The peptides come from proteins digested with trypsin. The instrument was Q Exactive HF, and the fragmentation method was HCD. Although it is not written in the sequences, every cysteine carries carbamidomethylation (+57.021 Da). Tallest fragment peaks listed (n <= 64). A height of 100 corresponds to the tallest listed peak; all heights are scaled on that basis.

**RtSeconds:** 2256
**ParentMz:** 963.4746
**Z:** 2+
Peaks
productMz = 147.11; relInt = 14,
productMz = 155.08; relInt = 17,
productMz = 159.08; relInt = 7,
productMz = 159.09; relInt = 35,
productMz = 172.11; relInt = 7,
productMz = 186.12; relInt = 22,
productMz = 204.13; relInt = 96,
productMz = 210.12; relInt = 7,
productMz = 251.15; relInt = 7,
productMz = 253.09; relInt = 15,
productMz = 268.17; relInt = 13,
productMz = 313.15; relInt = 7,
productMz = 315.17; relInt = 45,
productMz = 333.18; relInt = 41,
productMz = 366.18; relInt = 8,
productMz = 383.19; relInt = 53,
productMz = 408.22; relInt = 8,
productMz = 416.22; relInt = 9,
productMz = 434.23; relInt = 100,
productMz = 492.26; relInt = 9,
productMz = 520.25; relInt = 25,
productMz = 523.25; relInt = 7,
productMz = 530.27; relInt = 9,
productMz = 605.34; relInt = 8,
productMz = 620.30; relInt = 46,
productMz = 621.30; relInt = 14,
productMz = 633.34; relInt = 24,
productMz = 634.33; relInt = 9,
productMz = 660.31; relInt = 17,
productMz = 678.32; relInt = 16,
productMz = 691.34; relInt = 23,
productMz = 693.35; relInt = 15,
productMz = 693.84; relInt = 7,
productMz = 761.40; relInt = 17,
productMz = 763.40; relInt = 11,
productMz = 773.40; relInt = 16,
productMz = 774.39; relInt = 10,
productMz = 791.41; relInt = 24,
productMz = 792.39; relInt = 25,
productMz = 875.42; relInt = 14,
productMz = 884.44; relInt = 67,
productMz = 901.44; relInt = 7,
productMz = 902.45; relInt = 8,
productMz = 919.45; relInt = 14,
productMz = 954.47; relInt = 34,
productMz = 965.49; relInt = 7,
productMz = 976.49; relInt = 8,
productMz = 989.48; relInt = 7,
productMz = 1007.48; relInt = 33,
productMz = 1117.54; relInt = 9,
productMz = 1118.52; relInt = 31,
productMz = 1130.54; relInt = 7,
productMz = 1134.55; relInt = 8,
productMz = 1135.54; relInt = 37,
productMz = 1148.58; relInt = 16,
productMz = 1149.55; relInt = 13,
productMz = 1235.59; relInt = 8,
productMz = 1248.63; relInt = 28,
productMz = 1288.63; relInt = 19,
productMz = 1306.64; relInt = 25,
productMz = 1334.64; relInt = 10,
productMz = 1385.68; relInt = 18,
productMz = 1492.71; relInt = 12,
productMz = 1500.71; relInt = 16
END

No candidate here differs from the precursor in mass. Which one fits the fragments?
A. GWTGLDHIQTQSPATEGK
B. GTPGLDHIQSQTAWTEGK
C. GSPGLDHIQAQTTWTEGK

Which one? B, GTPGLDHIQSQTAWTEGK. Matched b and y ions by option: 6 for A, 23 for B and 9 for C.

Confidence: near certain, 99%
Fragment matches: y1 at 147.11; int(PG) at 155.08; b2 at 159.08; Imm-W at 159.09; y2-H2O at 186.12; y2 at 204.13; int(HI) at 251.15; int(DH) at 253.09; int(PGL) at 268.17; b4 at 313.15; y3-H2O at 315.17; y3 at 333.18; int(LDH) at 366.18; int(PGLD) at 383.19; b5-H2O at 408.22; y4-H2O at 416.22; y4 at 434.23; int(PGLDH) at 520.25; b6-H2O at 523.25; y5 at 620.30; int(PGLDHI) at 633.34; b7-H2O at 660.31; b7 at 678.32; y6 at 691.34; y12++ at 693.35; b8-H2O at 773.40; y7-H2O at 774.39; b8 at 791.41; y7 at 792.39; y16-H2O++ at 875.42; y16++ at 884.44; b9-H2O at 901.44; b9-NH3 at 902.45; b9 at 919.45; p-H2O++ at 954.47; b10-NH3 at 989.48; y9 at 1007.48; b11-NH3 at 1117.54; y10-NH3 at 1118.52; b11 at 1134.55; y10 at 1135.54; b12 at 1235.59; y11 at 1248.63; b13-H2O at 1288.63; b13 at 1306.64; y12 at 1385.68; b14 at 1492.71; y13 at 1500.71